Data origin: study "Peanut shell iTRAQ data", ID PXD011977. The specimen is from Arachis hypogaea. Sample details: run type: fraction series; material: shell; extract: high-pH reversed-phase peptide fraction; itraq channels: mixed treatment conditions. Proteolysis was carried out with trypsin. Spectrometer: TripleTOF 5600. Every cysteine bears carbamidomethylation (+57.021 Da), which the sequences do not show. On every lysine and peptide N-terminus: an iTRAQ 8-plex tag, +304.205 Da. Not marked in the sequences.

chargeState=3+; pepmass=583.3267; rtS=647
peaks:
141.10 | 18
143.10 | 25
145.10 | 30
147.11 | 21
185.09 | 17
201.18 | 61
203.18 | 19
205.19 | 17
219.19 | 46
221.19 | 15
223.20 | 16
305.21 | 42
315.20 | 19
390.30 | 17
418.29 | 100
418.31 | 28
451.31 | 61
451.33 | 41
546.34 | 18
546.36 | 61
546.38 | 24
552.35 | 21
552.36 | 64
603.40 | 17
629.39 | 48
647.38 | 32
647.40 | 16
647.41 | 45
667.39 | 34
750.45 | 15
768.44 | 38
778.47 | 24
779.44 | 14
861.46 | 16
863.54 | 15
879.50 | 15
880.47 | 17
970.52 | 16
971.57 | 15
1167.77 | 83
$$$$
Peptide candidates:
* IQTMTTTDTK [very high]
Modified residues: only the fixed ones
Formula: C60[13C]14H130N18[15N]2O25S
Theoretical neutral mass: 1746.9647 Da
Precursor error: -3.7 ppm
Backbone bonds with an ion: 9 of 9
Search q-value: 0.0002
Stretches of unproven order: none
Fragment assignments:
- 390.30: a1
- 418.29: b1
- 451.31: y1
- 546.36: b2
- 552.36: y2
- 629.39: b3-H2O
- 647.40: b3
- 667.39: y3
- 768.44: y4
- 861.46: b5-H2O
- 879.50: b5
- 970.52: y6